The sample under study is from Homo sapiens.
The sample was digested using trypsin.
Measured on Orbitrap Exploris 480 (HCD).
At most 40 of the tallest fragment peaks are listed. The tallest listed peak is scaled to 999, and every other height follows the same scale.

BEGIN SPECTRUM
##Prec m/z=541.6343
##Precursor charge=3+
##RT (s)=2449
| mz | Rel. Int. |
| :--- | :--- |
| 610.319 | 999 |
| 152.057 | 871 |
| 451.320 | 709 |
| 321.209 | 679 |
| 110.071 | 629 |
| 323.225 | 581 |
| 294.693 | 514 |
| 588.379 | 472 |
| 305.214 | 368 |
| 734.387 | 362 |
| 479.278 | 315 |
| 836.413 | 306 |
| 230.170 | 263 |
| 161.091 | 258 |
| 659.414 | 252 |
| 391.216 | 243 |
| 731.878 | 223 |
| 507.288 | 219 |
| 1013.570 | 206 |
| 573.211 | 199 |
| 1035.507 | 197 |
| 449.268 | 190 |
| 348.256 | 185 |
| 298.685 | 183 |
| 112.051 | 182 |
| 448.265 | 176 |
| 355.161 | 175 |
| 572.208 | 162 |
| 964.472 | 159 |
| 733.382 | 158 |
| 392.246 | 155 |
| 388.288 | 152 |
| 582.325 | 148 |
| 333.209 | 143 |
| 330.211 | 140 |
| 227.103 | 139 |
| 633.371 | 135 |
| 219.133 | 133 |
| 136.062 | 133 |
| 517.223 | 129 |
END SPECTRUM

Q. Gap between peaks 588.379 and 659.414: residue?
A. Gap: 71.035 | Match: alanine (A) | Residue mass: 71.037

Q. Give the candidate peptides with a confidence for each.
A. {"(+304.21)-SSMPEQAHK(+304.21)": "99%"}

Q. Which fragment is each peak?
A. 110.07 (imm. H), 227.10 (PE internal), 294.69 (y2^2), 305.21 (cleaved tag), 330.21 (y3^2), 355.16 (PEQ internal), 392.25 (b1), 451.32 (y1), 479.28 (b2), 507.29 (y6^2), 582.33 (a3), 588.38 (y2), 610.32 (b3), 659.41 (y3), 836.41 (b5), 964.47 (b6), 1013.57 (y6), 1035.51 (b7)

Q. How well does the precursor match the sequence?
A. theoretical_mz=541.6321; error=+4.2 ppm.

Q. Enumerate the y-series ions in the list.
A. y1, y2, y3 and y6.

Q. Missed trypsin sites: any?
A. No missed sites.